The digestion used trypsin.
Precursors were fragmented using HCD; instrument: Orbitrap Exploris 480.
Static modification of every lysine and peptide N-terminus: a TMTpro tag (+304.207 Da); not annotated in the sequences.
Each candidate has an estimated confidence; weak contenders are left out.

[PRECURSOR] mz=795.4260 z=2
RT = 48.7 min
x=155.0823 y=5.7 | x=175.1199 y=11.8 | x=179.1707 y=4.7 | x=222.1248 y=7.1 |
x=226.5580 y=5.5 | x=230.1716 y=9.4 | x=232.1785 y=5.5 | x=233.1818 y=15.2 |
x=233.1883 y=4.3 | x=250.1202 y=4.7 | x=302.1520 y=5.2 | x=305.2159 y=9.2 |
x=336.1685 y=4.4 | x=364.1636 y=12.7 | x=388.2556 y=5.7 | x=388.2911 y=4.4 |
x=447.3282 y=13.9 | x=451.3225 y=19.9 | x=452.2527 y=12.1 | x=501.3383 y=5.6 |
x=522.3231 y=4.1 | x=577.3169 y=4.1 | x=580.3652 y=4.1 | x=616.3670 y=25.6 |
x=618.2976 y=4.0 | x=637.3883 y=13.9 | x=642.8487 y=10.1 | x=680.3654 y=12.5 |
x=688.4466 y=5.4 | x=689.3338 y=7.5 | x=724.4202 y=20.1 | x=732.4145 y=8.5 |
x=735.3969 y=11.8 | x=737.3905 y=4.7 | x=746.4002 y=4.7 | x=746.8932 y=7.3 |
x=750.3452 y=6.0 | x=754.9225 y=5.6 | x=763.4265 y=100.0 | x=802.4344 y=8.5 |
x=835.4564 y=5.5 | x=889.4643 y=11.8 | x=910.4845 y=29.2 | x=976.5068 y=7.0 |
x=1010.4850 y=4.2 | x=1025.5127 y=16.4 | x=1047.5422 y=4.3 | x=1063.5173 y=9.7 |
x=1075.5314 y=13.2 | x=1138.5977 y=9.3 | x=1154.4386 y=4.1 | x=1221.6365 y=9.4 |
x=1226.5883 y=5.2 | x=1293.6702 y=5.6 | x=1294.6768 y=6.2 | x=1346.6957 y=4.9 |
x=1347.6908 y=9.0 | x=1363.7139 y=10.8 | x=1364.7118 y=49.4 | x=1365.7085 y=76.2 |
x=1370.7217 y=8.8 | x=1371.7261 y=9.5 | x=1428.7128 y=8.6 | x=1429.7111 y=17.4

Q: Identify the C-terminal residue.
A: Lysine (K)

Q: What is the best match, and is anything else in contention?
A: M(ox)IDGESGEK
Probability correct: 99%

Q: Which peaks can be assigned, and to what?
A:
y1	451.3225
y2	580.3652
y3	637.3883
y4	724.4202
y6	910.4845
y7	1025.5127
y8	1138.5977
b1	452.2527
b3	680.3654
b4	737.3905
b7	1010.4850
y5-H2O	835.4564
b2-CH4SO	501.3383
b3-CH4SO	616.3670
b5-CH4SO	802.4344
b6-CH4SO	889.4643
b8-CH4SO	1075.5314
prec-CH4SO^2	763.4265
cleaved tag	305.2159

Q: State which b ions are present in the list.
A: b1, b3, b4 and b7.

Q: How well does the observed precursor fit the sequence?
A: Referenced to the computed m/z of 795.4205, the error is +7.0 ppm.

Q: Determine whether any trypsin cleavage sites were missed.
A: No missed cleavages.

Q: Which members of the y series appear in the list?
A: y1, y2, y3, y4, y6, y7 and y8.